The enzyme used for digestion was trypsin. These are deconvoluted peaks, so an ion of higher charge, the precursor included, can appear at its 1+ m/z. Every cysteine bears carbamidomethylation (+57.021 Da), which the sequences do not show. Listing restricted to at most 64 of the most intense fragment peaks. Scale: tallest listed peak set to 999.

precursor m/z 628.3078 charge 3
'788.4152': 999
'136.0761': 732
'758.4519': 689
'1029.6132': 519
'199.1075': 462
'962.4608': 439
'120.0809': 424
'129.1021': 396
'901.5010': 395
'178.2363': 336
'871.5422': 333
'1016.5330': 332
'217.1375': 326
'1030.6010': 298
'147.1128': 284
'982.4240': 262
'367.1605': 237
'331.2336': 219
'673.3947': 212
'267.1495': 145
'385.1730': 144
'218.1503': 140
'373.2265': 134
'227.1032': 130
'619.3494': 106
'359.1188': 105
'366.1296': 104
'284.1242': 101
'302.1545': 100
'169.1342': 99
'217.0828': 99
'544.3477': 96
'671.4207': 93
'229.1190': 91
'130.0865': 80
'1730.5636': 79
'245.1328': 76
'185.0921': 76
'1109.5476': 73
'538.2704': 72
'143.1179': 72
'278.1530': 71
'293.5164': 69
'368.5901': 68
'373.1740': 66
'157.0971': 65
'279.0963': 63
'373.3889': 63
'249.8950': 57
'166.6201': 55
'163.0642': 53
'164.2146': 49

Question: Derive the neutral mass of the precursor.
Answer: Take the m/z, subtract 1.00728, multiply what remains by 3, and you get 1881.902 Da.

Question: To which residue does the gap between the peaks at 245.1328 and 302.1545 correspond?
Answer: The residue mass of glycine (G) is 57.0215, which matches the gap of 57.0217.

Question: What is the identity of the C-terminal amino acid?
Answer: K (lysine).

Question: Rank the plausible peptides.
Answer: LMGVSESYDLDENVLAK
ID confidence: high

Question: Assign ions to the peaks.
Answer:
y1 +K 147.1128
y2 +A 218.1503
y3 +L 331.2336
y5 +NV 544.3477
y6 +E 673.3947
y7 +D 788.4152
y8 +L 901.5010
y9 +D 1016.5330
b2 +LM 245.1328
b3 +G 302.1545
b9 982.4240
y1-H2O 129.1021
y1-NH3 130.0865
a2 217.1375
int. DEN 359.1188
int. SYD 366.1296
int. GVSE 373.1740
immonium Y 136.0761